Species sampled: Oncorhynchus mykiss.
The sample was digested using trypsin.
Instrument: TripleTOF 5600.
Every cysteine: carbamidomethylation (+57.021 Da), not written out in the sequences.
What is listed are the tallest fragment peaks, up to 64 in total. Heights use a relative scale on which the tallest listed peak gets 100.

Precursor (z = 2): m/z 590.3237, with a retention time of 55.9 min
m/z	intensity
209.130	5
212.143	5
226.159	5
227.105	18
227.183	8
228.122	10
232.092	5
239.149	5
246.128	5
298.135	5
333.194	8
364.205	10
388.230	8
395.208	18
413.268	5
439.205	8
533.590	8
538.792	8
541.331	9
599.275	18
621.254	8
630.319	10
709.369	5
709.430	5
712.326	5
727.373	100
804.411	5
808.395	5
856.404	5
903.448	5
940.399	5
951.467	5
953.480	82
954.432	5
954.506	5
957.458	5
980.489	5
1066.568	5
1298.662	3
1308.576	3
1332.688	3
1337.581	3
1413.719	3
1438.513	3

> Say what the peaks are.
227.105 is PE internal, 333.194 is y2, 630.319 is y5, 709.369 is y6-H2O, 727.373 is y6, 856.404 is y7, 953.480 is y8, 1066.568 is y9

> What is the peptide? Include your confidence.
LLPEPPAEWK [0.99]

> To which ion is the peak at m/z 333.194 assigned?
m/z 333.194 is y2: the last 2 residues (WK), charge 1+.

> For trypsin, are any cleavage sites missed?
The peptide contains none.

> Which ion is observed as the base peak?
That peak, m/z 727.373, is y6: the last 6 residues (PPAEWK), charge 1+.

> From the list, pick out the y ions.
y2, y5, y6, y7, y8 and y9.